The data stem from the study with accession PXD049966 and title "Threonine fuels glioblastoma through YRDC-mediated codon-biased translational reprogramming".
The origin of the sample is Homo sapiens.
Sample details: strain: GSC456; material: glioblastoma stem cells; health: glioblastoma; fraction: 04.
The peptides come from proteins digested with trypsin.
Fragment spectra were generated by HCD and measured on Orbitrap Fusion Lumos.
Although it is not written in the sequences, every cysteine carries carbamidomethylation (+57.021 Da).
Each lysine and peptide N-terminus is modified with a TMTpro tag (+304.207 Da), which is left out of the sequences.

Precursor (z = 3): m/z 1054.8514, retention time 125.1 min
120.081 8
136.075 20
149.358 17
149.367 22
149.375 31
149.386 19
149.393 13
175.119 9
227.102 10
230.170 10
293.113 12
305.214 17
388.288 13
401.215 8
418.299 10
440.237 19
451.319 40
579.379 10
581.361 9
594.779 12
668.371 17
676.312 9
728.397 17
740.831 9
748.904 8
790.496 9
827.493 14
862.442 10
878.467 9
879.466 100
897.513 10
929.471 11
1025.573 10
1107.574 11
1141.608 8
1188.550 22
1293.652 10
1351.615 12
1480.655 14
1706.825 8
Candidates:
1. YIM(ox)SNSGDYEILYWDIPNGCK | 0.98
Mods: oxidation on M3; Cleavages seen: 12 of 20; Protein's organism: Homo sapiens; Measured neutral mass: 3161.532 Da; Stretches of unproven order: Y1-I2, S4-N5, S6-D8, D15-I16, P17-N18, G19-C20
Fragment matches:
immonium Y 136.075
int. YE 293.113
cleaved tag 305.214
y5^2+ 440.237
y1 451.319
b2 581.361
y3 668.371
b3 728.397
y5-NH3 862.442
y5 879.466
b5 929.471
y7 1107.574
b8 1188.550
y8 1293.652
b9 1351.615
b10 1480.655
b12 1706.825